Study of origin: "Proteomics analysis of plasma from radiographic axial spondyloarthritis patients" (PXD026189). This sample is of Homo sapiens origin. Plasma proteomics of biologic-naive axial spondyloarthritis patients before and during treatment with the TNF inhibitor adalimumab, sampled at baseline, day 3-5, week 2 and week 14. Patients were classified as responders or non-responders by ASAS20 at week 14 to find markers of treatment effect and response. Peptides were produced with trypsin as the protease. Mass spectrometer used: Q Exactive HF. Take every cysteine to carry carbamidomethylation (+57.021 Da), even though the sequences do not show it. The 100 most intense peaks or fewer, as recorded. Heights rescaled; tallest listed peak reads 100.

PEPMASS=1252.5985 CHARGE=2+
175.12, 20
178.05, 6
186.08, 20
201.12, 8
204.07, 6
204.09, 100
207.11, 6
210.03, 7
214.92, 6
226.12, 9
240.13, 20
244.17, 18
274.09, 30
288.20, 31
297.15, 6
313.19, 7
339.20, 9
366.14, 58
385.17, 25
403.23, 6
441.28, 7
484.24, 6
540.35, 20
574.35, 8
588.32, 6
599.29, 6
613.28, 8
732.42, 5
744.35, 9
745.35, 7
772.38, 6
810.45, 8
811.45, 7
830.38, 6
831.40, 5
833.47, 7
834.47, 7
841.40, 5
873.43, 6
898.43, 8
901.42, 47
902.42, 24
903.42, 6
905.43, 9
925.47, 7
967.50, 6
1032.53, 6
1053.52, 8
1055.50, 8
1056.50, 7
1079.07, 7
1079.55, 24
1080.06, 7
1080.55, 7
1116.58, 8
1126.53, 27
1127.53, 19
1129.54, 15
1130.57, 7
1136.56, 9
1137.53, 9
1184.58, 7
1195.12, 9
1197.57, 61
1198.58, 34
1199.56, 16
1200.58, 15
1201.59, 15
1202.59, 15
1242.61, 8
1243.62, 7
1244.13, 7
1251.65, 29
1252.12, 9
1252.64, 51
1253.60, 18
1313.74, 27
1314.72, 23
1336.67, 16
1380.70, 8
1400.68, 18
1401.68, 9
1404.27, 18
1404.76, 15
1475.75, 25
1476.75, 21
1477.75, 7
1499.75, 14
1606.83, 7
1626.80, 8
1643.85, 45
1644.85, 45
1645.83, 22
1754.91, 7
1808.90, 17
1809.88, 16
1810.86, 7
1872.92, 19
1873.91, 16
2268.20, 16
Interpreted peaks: y1 +R = 175.12, y2 +L = 288.20, y3 +D = 403.23, y6 +FFI = 810.45, y7 +D = 925.47, y8 +Q = 1053.52, y11 +TVM[Oxidation] = 1400.68, y12 +V = 1499.75, y6 13C = 811.45, y11 13C = 1401.68
Best hit: GICVADPYEVTVM[Oxidation]QDFFIDLR
Assignment confidence: high
Modified residues: oxidation on M13
Precursor error: +2.4 ppm
Share of listed intensity explained: 8%
Bond coverage: 8 of 20
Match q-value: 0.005
Protein match: Complement C3 (C3, Q2UVX4)
Protein positions: 813-833
Species: Bos taurus
Observed mass: 2503.182 Da
Order taken from the database: G1-E9, T11-M13, F16-I18